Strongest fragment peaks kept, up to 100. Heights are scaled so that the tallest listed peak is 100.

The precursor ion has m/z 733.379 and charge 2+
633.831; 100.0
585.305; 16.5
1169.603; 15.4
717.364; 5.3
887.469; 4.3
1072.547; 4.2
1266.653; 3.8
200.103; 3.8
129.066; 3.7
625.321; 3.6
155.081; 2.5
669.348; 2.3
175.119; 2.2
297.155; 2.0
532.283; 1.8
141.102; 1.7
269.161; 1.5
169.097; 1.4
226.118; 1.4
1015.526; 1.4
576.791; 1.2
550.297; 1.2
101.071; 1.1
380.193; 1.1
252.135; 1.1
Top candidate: GAAPPGQK(+42.01)GQANATR, 0.90
PTMs: acetylation on K8
Cleavages seen: 9 of 14
Protein: Microtubule-associated protein tau (MAPT, P10636)
Position in protein: 473-487
Taxon: Homo sapiens
Neutral mass: 1464.743 Da
Order not shown by the fragments: G1-A2, G9-Q10, A11-T14
What each peak is:
| m/z | ion |
|---|---|
| 101.071 | a2 |
| 129.066 | b2 |
| 141.102 | int AP-28 |
| 155.081 | int PG |
| 169.097 | int AP |
| 175.119 | y1 |
| 200.103 | b3 |
| 252.135 | int PPG |
| 269.161 | a4 |
| 297.155 | b4 |
| 380.193 | int PPGQ |
| 532.283 | y5 |
| 550.297 | int PPGQK(+42.01) |
| 576.791 | y11-17^2+ |
| 585.305 | y11^2+ |
| 625.321 | y12-17^2+ |
| 633.831 | y12^2+ |
| 669.348 | y13^2+ |
| 717.364 | y7 |
| 887.469 | y8 |
| 1015.526 | y9 |
| 1072.547 | y10 |
| 1169.603 | y11 |
| 1266.653 | y12 |

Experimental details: Sample species: Homo sapiens. Sample conditions: material: recombinant tau 0N4R protein; genotype: wild type tau; treatment: PKA then GSK-3beta phosphorylation. Proteins were cut into peptides with trypsin. Instrument | Q Exactive.